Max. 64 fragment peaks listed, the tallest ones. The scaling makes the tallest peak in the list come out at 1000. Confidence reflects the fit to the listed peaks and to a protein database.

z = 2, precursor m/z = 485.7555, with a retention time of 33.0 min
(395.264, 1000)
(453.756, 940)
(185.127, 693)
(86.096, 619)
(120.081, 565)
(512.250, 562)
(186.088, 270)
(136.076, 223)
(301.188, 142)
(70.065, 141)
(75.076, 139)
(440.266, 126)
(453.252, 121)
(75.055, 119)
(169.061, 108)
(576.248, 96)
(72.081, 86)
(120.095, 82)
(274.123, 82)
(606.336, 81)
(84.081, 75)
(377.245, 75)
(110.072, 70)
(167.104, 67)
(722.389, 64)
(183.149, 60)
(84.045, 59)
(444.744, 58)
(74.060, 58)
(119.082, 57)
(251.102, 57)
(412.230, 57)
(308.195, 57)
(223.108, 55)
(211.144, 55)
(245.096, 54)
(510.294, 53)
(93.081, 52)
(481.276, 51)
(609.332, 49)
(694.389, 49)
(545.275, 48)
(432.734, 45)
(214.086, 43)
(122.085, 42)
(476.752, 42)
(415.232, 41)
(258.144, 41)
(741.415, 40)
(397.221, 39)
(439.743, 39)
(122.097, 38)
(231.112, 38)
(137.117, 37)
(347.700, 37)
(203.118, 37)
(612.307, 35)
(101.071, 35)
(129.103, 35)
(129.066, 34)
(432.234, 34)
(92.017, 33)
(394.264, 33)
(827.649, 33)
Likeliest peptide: FM(+15.99)R(+10.01)DPIR(+10.01)
ID confidence: 85%
Modified residues: oxidation on M2, a heavy SILAC label on R3 and a heavy SILAC label on R7 | Formula: C29[13C]12H67N5[15N]8O11S | Monoisotopic mass: 969.4969 Da | Mass error: -0.5 ppm | Bond coverage: 3 of 6 | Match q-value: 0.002 | Neutral mass: 969.496 Da
Interpreted peaks: {"immonium P": 70.065, "immonium L/I": 86.096, "immonium F": 120.081, "y1": 185.127, "b2-CH4SO": 231.112, "y3": 395.264, "b3-CH4SO": 397.221, "prec-CH4SO^2+": 453.756, "prec-H2O^2+": 476.752, "y4": 510.294, "b4-CH4SO": 512.250, "b4": 576.248, "b6-CH4SO": 722.389}

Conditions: organism=Homo sapiens. The peptides result from digestion with trypsin. The experiment used Q Exactive as its mass spectrometer.